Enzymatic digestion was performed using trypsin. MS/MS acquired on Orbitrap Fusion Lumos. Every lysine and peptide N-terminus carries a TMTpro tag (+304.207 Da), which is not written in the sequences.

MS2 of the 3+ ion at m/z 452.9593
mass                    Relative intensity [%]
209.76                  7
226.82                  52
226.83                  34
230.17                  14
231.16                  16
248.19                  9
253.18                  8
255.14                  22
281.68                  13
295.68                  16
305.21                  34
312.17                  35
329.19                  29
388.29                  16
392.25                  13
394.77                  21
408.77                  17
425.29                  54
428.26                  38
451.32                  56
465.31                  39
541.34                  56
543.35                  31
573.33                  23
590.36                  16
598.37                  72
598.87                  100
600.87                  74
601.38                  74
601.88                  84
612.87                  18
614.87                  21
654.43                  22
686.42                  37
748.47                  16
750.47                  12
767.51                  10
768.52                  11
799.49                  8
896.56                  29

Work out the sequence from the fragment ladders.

Since the precursor at m/z 452.9593 has charge 3+, its neutral mass is 1355.856 Da.

y ions read from the C-terminal end; the starting point is water plus a proton (19.018):
y? 329.19: +310.17 = an unresolved gap
y? 428.26: +99.07 = V
y? 541.34: +113.08 = L/I
y? 654.43: +113.09 = L/I
y? 767.51: +113.08 = L/I
y? 896.56: +129.05 = E
Last y ion to MH+: 460.30 = R with the terminal +304.21

That gives RELLLV<310.17>; these steps do not settle the rest. L is written for L/I.

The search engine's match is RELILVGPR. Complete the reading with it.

310.17 Da is GPR, whose residues add up to 310.175.
The peptide's calculated mass is 1355.857 Da.

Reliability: 99%
Peak identities:
- y3 +GPR, 329.19
- y4 +V, 428.26
- y5 +L, 541.34
- y6 +I, 654.43
- y7 +L, 767.51
- y8 +E, 896.56
- b1²⁺ +R, 231.16
- b2 +E, 590.36
- b2²⁺, 295.68
- b4²⁺ +LI, 408.77
- b5²⁺ +L, 465.31
- b7²⁺ +VG, 543.35
- y2-NH3, 255.14
- y3-NH3, 312.17
- b2-NH3, 573.33
- b3-NH3, 686.42
- b4-NH3, 799.49
- whole tag, 305.21